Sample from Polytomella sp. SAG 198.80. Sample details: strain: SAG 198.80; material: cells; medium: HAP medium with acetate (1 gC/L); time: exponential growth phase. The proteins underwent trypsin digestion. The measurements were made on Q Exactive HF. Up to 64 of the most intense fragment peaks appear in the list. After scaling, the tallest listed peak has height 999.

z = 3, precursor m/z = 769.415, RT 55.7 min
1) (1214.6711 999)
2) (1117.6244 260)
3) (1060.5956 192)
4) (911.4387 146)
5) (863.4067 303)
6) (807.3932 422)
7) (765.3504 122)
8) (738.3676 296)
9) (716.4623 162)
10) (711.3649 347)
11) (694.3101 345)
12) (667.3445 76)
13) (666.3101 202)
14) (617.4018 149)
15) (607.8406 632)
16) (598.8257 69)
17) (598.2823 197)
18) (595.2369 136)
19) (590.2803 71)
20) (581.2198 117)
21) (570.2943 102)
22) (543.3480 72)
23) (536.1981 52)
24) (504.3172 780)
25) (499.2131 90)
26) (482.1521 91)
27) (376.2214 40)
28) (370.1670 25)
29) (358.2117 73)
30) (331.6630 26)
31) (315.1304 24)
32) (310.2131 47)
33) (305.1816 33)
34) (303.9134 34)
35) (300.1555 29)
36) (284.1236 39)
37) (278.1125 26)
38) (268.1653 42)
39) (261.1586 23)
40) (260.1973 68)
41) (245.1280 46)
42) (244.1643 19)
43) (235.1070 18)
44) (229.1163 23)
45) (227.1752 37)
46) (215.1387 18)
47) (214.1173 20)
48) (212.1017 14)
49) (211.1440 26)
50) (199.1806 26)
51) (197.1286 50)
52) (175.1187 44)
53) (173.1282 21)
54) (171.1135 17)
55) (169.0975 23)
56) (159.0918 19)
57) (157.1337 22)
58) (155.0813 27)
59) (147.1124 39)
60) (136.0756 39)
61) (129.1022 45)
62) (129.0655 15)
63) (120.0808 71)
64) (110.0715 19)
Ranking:
1) SC(triox)KDVLIITAPGSGAEVIPFLK | 80%
Measured neutral mass: 2305.223 Da
Explained peaks: 147.1124 = y1, 260.1973 = y2, 504.3172 = y4, 617.4018 = y5, 716.4623 = y6, 1060.5956 = y10, 1117.6244 = y11, 1214.6711 = y12, 607.8406 = y12 2+, 482.1521 = b4, 581.2198 = b5, 694.3101 = b6, 807.3932 = b7, 667.3445 = b13 2+, 129.1022 = y1-H2O, 598.8257 = y12-H2O 2+, 666.3101 = a6, 129.0655 = internal GA, 155.0813 = internal PG, 169.0975 = internal AP, 197.1286 = internal IT-H2O, 199.1806 = internal LI-CO, 211.1440 = internal IP, 215.1387 = internal IT, 227.1752 = internal LI, 229.1163 = internal EV, 245.1280 = internal PF, 261.1586 = internal FL, 300.1555 = internal AEV, 310.2131 = internal VIP, 358.2117 = internal IPF, 499.2131 = internal PGSGAE, 120.0808 = F immonium